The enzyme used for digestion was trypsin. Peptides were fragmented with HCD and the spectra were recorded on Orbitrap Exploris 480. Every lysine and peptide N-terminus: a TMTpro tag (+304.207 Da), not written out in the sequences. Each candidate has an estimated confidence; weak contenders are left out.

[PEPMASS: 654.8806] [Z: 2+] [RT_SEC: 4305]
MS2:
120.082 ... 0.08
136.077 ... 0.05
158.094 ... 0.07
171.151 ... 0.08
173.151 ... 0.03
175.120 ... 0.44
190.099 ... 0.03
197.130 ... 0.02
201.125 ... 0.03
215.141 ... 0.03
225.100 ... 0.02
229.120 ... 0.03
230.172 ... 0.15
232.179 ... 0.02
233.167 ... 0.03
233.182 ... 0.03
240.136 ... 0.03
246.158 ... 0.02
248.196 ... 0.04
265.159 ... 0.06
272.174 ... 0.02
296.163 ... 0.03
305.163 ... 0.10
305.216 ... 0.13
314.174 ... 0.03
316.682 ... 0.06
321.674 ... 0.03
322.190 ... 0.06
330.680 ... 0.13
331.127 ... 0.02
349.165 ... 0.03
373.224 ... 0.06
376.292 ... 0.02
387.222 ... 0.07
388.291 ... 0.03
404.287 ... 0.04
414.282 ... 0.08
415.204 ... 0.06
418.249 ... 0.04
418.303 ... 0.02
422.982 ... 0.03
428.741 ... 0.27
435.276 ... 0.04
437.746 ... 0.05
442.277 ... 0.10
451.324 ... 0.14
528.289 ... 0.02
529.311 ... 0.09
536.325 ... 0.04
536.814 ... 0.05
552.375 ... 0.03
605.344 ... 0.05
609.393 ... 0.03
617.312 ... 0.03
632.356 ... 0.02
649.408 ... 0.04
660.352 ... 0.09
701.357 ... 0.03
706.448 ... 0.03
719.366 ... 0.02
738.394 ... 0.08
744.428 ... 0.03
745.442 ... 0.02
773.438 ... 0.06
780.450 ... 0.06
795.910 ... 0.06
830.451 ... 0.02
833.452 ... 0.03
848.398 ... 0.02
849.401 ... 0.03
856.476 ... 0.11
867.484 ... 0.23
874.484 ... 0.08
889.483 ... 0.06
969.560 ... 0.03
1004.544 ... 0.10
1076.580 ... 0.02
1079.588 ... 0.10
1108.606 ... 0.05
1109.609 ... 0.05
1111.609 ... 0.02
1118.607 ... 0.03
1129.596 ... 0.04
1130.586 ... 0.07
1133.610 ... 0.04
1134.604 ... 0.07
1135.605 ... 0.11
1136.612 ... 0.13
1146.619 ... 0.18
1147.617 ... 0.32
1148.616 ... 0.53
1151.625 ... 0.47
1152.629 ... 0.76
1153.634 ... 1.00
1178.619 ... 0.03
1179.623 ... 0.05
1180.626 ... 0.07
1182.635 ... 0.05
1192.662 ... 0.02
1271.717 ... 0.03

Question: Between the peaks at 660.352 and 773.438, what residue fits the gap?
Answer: That is a gap of 113.086, so it matches leucine or isoleucine (L/I) (residue mass 113.084).

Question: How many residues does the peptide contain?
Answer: Number of residues: 8.

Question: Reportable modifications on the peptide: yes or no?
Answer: No modification to report.

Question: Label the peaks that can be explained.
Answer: {"175.120": "y1", "322.190": "y2", "435.276": "y3", "536.325": "y4", "649.408": "y5", "780.450": "y6", "867.484": "y7", "442.277": "b1", "529.311": "b2", "660.352": "b3", "773.438": "b4", "387.222": "b4^2", "874.484": "b5", "437.746": "b5^2", "158.094": "y1-NH3", "305.163": "y2-NH3", "418.249": "y3-NH3", "856.476": "b5-H2O", "428.741": "b5-H2O^2", "969.560": "b6-H2O", "414.282": "a1", "632.356": "a3", "745.442": "a4", "120.082": "F immonium", "305.216": "tag ion"}

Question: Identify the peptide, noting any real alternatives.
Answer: HSMLTIFR, very high, 99%

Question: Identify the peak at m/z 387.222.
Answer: m/z 387.222 represents b4^2, namely the first 4 residues (HSML), charge 2+.

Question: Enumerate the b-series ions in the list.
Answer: b1, b2, b3, b4 and b5.

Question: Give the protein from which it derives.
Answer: 1-acyl-sn-glycerol-3-phosphate acyltransferase alpha (Agpat1, O35083), residues 254 to 261.

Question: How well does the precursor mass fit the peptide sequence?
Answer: The theoretical value, m/z 654.8745, yields a relative error of +9.3 ppm.